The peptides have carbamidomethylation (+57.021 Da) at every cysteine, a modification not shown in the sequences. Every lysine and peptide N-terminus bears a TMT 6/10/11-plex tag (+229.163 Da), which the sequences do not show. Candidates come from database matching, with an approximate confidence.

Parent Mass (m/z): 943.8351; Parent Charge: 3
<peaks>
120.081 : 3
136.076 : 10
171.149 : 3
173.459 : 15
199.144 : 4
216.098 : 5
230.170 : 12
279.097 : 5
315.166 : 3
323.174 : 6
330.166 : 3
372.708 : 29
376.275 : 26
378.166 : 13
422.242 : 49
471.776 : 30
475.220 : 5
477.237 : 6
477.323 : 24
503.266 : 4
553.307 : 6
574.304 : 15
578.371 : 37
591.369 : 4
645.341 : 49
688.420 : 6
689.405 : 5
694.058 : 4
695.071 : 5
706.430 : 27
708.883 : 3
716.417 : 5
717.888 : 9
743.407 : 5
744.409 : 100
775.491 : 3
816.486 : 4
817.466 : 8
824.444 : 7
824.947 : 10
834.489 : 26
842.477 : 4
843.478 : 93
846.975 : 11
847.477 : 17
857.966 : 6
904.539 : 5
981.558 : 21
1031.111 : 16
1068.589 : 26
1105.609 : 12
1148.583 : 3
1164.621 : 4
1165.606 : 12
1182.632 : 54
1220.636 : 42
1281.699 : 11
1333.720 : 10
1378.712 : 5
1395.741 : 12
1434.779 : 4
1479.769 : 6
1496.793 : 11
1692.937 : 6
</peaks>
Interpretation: DSAAAVVVYDITNVNSFQQTTK (prob. 0.90)
Chemical formula: C119[13C]8H203N29[15N]2O41; Mass error: -4.5 ppm; Cleavages seen: 18 of 21; Order taken from the database: D1-A3, V8-Y9
Fragment annotation: y1 at 376.275, y2 at 477.323, y3 at 578.371, y4 at 706.430, y5 at 834.489, y6 at 981.558, y7 at 1068.589, y8 at 1182.632, y9 at 1281.699, y10 at 1395.741, y11 at 1496.793, b3 at 503.266, b4 at 574.304, b5 at 645.341, b6 at 744.409, b7 at 843.478, b9 at 1105.609, b10 at 1220.636, b11 at 1333.720, b12 at 1434.779, y4-H2O at 688.420, y4-NH3 at 689.405, y5-NH3 at 817.466, y8-H2O at 1164.621, y8-NH3 at 1165.606, y10-NH3 at 1378.712, y11-NH3 at 1479.769, a6 at 716.417, int VV-CO at 171.149, int VV at 199.144, int TN at 216.098, int YD at 279.097, int TNV at 315.166, int DIT at 330.166, int VYD at 378.166, int VVYD at 477.237, immonium F at 120.081, immonium Y at 136.076, tag ion at 230.170

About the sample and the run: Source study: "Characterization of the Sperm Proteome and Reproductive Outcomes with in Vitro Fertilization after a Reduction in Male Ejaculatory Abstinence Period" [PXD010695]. In terms of species, the sample is from Homo sapiens. Proteolytic enzyme: trypsin. MS2 spectra: HCD, acquired on Orbitrap Fusion.